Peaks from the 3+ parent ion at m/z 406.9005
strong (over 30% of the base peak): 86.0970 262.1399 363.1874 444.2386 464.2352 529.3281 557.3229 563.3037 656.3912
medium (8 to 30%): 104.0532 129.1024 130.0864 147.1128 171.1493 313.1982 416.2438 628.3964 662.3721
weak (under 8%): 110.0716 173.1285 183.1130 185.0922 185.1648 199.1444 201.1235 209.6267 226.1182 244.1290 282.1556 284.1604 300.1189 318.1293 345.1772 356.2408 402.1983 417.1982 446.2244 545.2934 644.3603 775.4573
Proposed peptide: RVGMIVVTTDK (0.99)
Elemental formula: C52H95N15O16S | Theoretical neutral mass: 1217.6802 Da | Precursor mass error: -0.4 ppm | Bonds covered: 8 of 10 | Source protein: ATP synthase gamma chain (atpG, Q0K5M6) | Protein positions: 75-85 | Precursor neutral mass: 1217.680 Da
Fragment annotation: 86.0970 imm(L/I) | 104.0532 imm(M) | 129.1024 y1-H2O | 130.0864 y1-NH3 | 147.1128 y1 | 171.1493 VV-CO internal | 173.1285 VT-CO internal | 183.1130 VT-H2O internal | 199.1444 VV internal | 201.1235 VT internal | 244.1290 y2-H2O | 262.1399 y2 | 282.1556 y5++ | 300.1189 TTD-H2O internal | 313.1982 b3 | 318.1293 TTD internal | 345.1772 y3-H2O | 363.1874 y3 | 416.2438 a4 | 417.1982 VTTD internal | 444.2386 b4 | 446.2244 y4-H2O | 464.2352 y4 | 529.3281 a5 | 545.2934 y5-H2O | 557.3229 b5 | 563.3037 y5 | 628.3964 a6 | 644.3603 y6-H2O | 656.3912 b6 | 662.3721 y6 | 775.4573 y7

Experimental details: The sample material stems from Cupriavidus necator H16. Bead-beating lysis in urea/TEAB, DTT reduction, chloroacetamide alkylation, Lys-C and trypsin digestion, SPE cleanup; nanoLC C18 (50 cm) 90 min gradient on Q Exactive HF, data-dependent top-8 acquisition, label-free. Digestion: trypsin. The fragmentation method was HCD, and the measurements were made on Q Exactive HF.